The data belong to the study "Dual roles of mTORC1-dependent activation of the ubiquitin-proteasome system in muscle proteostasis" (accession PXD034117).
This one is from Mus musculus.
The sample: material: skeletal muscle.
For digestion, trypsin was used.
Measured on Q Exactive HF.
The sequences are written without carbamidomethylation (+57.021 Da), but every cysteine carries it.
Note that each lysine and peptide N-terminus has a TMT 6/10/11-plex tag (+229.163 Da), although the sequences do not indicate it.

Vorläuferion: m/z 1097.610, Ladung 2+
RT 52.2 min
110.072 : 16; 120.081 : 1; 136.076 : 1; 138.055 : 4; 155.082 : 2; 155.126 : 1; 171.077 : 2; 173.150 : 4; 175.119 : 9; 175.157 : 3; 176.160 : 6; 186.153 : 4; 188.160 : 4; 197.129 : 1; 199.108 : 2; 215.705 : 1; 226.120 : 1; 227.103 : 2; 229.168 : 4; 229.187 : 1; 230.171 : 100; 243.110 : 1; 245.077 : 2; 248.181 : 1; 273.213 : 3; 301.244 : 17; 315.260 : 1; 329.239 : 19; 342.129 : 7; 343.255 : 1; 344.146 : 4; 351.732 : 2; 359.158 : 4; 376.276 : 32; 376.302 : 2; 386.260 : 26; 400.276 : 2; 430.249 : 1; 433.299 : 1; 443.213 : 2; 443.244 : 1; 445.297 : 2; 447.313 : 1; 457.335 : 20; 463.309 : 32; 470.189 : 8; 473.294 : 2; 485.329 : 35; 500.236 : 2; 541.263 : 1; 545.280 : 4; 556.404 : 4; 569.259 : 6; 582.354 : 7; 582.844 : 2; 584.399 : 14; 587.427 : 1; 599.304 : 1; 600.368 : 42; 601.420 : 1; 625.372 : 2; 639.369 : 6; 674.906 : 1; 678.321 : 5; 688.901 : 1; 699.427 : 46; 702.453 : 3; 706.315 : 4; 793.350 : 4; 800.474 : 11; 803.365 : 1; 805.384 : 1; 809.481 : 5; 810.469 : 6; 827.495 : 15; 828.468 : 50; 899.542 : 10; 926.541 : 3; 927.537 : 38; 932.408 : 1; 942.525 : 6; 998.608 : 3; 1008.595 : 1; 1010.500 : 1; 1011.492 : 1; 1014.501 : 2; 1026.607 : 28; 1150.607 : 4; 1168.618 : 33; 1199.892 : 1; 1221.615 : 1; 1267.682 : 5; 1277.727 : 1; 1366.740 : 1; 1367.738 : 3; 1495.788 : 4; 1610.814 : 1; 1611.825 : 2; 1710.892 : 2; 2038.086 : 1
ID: VGVVDEVVPEDQVHSK
ID confidence: 0.99
PTMs: only the fixed ones; Backbone bonds with an ion: 14 of 15; Protein: Enoyl-CoA delta isomerase 1, mitochondrial (Eci1, P42125); Residues: 207-222; Organism: Mus musculus
Fragment ions:
110.072 → imm. H
197.129 → int(VP)
199.108 → int(PE-CO)
227.103 → int(PE)
230.171 → intact tag
245.077 → int(DE)
301.244 → a(1)
329.239 → b(1)
342.129 → int(PED)
344.146 → int(VDE)
376.276 → y(1)
386.260 → b(2)
443.213 → int(VVDE)
445.297 → y(2)-H2O
457.335 → a(3)
463.309 → y(2)
470.189 → int(PEDQ)
485.329 → b(3)
556.404 → a(4)
569.259 → int(PEDQV)
582.354 → y(3)-H2O
584.399 → b(4)
600.368 → y(3)
699.427 → b(5)
706.315 → int(PEDQVH)
800.474 → a(6)
809.481 → y(5)-H2O
827.495 → y(5)
828.468 → b(6)
899.542 → a(7)
927.537 → b(7)
942.525 → y(6)
998.608 → a(8)
1008.595 → b(8)-H2O
1026.607 → b(8)
1150.607 → y(8)-H2O
1168.618 → y(8)
1267.682 → y(9)
1367.738 → b(11)
1495.788 → b(12)
1610.814 → y(12)
1611.825 → y(12) isotope